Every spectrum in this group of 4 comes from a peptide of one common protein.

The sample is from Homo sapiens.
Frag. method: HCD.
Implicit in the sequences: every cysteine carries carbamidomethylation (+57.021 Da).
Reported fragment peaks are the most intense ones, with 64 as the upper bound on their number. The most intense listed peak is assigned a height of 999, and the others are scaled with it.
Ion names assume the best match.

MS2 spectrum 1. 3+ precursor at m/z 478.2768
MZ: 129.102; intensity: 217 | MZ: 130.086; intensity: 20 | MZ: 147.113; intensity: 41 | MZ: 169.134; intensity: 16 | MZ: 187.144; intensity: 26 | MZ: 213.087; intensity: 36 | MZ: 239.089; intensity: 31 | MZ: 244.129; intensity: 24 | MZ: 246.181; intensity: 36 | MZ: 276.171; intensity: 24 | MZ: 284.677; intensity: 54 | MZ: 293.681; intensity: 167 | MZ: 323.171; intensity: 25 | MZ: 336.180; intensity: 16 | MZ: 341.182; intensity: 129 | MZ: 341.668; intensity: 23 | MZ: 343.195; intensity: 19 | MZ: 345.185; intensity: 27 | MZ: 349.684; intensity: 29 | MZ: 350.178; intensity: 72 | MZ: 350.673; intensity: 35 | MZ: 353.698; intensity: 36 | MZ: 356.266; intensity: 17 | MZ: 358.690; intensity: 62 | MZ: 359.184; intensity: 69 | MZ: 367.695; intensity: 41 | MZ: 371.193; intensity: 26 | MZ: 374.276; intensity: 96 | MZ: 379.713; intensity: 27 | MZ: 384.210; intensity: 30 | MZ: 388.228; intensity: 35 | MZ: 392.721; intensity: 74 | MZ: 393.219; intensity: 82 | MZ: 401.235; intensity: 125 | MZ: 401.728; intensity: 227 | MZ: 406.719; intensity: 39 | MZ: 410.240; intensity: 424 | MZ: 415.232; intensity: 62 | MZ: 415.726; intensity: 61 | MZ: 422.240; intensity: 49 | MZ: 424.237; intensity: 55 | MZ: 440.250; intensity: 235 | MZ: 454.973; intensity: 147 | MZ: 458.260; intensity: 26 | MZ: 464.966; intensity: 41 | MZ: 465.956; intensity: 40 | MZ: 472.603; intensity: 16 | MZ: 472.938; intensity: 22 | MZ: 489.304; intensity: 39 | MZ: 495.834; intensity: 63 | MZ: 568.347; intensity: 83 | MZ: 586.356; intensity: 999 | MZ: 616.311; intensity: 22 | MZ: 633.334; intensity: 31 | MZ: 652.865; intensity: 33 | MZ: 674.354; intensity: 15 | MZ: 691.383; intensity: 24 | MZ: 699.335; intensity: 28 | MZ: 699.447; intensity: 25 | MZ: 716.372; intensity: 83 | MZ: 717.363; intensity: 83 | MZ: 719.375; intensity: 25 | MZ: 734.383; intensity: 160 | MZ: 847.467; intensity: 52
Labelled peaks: 147.11 is y1 +K | 246.18 is y2 +V | 374.28 is y3 +K | 489.30 is y4 +D | 586.36 is y5 +P | 293.68 is y5++ | 652.87 is y11++ | 276.17 is b2 +KF | 633.33 is b5 +KDN | 734.38 is b6 +T | 367.70 is b6++ | 847.47 is b7 +I | 424.24 is b7++ | 129.10 is y1-H2O | 130.09 is y1-NH3 | 356.27 is y3-H2O | 568.35 is y5-H2O | 284.68 is y5-H2O++ | 616.31 is b5-NH3 | 716.37 is b6-H2O | 717.36 is b6-NH3 | 358.69 is b6-H2O++ | 359.18 is b6-NH3++ | 415.23 is b7-H2O++ | 415.73 is b7-NH3++ | 472.60 is p-NH3+++ | 213.09 is int PD | 244.13 is int KD | 341.18 is int PDK | 343.20 is int DKV | 440.25 is int PDKV | 472.94 is p-NH3+++ isotope
Hits:
#1 KFKDNTIPDKVK (0.99)

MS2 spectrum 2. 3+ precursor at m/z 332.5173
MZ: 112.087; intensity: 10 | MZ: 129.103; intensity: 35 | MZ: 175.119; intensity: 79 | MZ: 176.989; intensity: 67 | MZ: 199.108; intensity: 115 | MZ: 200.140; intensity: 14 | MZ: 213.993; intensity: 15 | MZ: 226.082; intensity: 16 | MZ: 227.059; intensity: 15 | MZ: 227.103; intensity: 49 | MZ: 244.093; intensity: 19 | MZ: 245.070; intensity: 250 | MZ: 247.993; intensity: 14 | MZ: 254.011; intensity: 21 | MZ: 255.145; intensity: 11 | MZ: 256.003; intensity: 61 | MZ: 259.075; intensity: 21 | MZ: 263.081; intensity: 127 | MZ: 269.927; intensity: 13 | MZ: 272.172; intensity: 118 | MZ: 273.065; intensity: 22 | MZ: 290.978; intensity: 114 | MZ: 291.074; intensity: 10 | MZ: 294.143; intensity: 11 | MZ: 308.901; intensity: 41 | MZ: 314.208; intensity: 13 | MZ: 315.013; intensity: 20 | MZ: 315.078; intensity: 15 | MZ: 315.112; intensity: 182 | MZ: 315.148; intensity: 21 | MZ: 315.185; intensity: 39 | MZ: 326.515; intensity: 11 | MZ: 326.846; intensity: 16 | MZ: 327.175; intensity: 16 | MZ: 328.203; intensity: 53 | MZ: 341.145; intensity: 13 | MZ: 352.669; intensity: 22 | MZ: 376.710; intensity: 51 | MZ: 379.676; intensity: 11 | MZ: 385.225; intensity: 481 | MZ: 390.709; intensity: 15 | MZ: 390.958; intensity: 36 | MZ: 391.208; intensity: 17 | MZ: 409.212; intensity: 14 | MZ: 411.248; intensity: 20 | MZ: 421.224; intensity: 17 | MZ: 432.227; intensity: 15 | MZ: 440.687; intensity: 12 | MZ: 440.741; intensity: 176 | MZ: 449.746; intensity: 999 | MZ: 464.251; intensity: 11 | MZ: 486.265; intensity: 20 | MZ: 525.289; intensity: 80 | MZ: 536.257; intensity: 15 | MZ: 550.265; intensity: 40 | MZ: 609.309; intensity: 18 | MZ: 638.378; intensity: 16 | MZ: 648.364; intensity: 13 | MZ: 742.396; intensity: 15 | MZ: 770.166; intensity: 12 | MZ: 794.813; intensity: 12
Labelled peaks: 175.12 is y1 +R | 272.17 is y2 +P | 328.20 is y5++ +LNR | 385.23 is y6++ +N | 449.75 is y7++ +E | 227.10 is b2 +PE | 341.15 is b3 +N | 255.15 is y2-NH3 | 411.25 is y3-NH3 | 525.29 is y4-NH3 | 638.38 is y5-NH3 | 376.71 is y6-NH3++ | 440.74 is y7-H2O++ | 550.27 is b5-H2O | 199.11 is a2 | 326.52 is p-H2O+++ | 226.08 is int EN-H2O | 244.09 is int EN | 112.09 is immonium R-NH3
Hits:
#1 PENLNRPR (0.99)

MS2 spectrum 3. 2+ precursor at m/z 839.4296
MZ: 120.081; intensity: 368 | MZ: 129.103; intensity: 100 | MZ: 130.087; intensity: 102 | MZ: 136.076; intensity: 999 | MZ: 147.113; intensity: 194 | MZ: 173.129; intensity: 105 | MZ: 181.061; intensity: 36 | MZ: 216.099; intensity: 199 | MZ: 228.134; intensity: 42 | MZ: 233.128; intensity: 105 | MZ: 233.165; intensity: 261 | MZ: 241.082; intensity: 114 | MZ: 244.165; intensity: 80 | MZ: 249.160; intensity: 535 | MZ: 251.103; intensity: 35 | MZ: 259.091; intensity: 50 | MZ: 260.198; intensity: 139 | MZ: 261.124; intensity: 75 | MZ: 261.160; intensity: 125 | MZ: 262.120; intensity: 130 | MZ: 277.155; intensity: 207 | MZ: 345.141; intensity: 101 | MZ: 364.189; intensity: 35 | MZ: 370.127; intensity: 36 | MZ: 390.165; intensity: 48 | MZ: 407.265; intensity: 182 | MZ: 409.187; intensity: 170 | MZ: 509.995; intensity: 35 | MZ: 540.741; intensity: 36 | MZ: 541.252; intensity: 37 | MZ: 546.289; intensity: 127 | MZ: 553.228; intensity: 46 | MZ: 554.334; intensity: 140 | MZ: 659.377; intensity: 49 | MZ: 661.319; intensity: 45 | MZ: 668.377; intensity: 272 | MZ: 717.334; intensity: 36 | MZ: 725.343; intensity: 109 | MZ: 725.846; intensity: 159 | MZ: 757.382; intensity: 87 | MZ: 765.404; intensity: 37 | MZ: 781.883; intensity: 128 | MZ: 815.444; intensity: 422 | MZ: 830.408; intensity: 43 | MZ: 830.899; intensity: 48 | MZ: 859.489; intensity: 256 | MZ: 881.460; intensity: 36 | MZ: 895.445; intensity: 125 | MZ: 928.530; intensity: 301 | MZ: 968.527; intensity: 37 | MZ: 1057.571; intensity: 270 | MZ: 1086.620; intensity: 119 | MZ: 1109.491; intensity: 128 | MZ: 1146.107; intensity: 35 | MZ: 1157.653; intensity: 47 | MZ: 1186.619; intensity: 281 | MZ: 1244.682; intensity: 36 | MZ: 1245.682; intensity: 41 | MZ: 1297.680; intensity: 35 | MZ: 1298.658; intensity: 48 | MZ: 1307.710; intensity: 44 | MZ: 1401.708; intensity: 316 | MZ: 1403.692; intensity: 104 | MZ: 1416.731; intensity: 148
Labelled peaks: 147.11 is y1 +K | 260.20 is y2 +L | 407.27 is y3 +F | 554.33 is y4 +F | 668.38 is y5 +N | 815.44 is y6 +F | 928.53 is y7 +L | 1057.57 is y8 +E | 1186.62 is y9 +E | 1401.71 is y11 +SQ | 277.16 is b2 +LY | 364.19 is b3 +S | 129.10 is y1-H2O | 130.09 is y1-NH3 | 249.16 is a2 | 216.10 is int SQ | 233.17 is int LF-CO | 241.08 is int EE-H2O | 251.10 is int YS | 259.09 is int EE | 261.16 is int LF | 262.12 is int FN | 345.14 is int SQE | 409.19 is int FNF | 120.08 is immonium F | 136.08 is immonium Y
Hits:
#1 LYSQEELFNFFLK (0.99)

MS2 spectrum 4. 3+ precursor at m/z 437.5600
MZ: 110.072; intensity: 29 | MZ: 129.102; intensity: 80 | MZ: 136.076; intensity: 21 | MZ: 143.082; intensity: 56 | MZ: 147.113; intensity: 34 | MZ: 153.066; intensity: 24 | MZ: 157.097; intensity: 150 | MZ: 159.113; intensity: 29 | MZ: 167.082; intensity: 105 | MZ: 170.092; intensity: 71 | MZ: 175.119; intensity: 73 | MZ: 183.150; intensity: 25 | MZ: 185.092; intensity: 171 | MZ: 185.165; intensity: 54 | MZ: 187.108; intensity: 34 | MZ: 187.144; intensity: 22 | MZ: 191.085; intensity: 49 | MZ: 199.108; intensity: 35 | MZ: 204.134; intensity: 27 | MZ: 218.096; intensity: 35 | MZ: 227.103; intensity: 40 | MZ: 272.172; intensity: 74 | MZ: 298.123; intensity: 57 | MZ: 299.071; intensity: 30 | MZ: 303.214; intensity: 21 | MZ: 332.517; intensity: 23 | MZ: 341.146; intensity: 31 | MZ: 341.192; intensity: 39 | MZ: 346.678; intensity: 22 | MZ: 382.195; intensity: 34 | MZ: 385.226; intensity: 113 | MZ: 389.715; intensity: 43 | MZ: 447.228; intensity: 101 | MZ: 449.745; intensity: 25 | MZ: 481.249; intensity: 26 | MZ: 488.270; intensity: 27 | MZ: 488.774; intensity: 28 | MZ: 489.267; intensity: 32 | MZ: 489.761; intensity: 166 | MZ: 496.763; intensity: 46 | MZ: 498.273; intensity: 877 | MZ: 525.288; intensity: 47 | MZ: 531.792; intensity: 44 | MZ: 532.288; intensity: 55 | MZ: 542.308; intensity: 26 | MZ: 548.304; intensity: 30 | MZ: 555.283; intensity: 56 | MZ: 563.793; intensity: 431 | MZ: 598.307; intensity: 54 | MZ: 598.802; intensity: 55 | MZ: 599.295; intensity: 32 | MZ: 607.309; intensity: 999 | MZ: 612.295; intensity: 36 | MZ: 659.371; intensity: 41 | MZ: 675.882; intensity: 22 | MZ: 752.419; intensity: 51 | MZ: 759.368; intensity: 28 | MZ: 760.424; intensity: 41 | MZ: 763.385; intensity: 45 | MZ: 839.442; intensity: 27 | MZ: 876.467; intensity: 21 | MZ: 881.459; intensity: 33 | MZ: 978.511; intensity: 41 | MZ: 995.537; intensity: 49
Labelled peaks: 175.12 is y1 +R | 272.17 is y2 +P | 385.23 is y6++ | 449.75 is y7++ +E | 995.54 is y8 +P | 498.27 is y8++ | 332.52 is y8+++ | 563.79 is y9++ +M | 607.31 is y10++ +S | 185.09 is b2 +PS | 525.29 is y4-NH3 | 752.42 is y6-NH3 | 881.46 is y7-NH3 | 978.51 is y8-NH3 | 489.27 is y8-H2O++ | 489.76 is y8-NH3++ | 555.28 is y9-NH3++ | 598.31 is y10-H2O++ | 598.80 is y10-NH3++ | 167.08 is b2-H2O | 298.12 is b3-H2O | 157.10 is a2 | 199.11 is int PE-CO | 227.10 is int PE | 341.15 is int PEN
Hits:
#1 PSMPENLNRPR (0.99)

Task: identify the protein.
M-phase inducer phosphatase 3 (CDC25C, P30307).

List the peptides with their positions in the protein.
PSMPENLNRPR (215-225), PENLNRPR (218-225), KFKDNTIPDKVK (231-242), LYSQEELFNFFLK (347-359).

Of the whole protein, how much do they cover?
36 of the 473 residues, or 8%.